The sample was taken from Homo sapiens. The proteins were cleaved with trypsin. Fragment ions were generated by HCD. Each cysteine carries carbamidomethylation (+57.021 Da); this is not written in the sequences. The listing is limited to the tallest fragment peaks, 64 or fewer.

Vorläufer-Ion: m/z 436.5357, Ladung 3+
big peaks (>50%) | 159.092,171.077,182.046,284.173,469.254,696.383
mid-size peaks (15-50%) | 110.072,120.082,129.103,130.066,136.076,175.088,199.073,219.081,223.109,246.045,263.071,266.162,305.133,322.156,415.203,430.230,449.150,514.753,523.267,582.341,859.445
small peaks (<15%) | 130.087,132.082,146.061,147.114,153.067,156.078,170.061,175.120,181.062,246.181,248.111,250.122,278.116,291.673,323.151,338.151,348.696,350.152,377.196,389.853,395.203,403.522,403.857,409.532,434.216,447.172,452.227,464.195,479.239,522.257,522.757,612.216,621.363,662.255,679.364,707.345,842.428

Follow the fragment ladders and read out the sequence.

A neutral mass of 1306.585 Da follows from the precursor at m/z 436.5357 with charge 3+.

y series from the C-terminal end, starting value H2O + H+ (19.018):
y1 147.114: +128.096 = K
y2 284.173: +137.059 = H
y4 469.254: +185.081 = a gap, perhaps A + N, or G + Q
y5 582.341: +113.087 = L/I
y6 696.383: +114.042 = N
y7 859.445: +163.062 = Y
The gap from the last y ion to the whole peptide (MH+) is 448.15, which corresponds to a gap, left open

b-ion ladder, read starting at the N-terminus, from a single proton (1.007):
b2 263.071: +262.064 = a gap, perhaps D + M(+15.99), or M + M
b3 449.150: +186.079 = W
b4 612.216: +163.066 = Y

These steps get as far as {262.064}WYNL{185.081}HK, leaving the gaps open. I and L are not distinguished.

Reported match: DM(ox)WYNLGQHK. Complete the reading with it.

262.064 Da is DM(ox), whose residues add up to 262.062.
185.081 Da is GQ, whose residues add up to 185.080.
The whole peptide comes to 1306.576 Da, against 1306.585 measured.

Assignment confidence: 0.99
Identified fragments:
110.072 imm(H)
129.103 y1-H2O
130.087 y1-NH3
136.076 imm(Y)
147.114 y1
159.092 imm(W)
199.073 b2-CH4SO
250.122 internal YN-CO
263.071 b2
266.162 y2-H2O
278.116 internal YN
284.173 y2
291.673 y5++
322.156 internal WY-CO
348.696 y6++
350.152 internal WY
395.203 y3-NH3
415.203 precursor-CH4SO+++
430.230 y7++
449.150 b3
452.227 y4-NH3
464.195 internal WYN
469.254 y4
514.753 y8-NH3++
523.267 y8++
582.341 y5
612.216 b4
679.364 y6-NH3
696.383 y6
842.428 y7-NH3
859.445 y7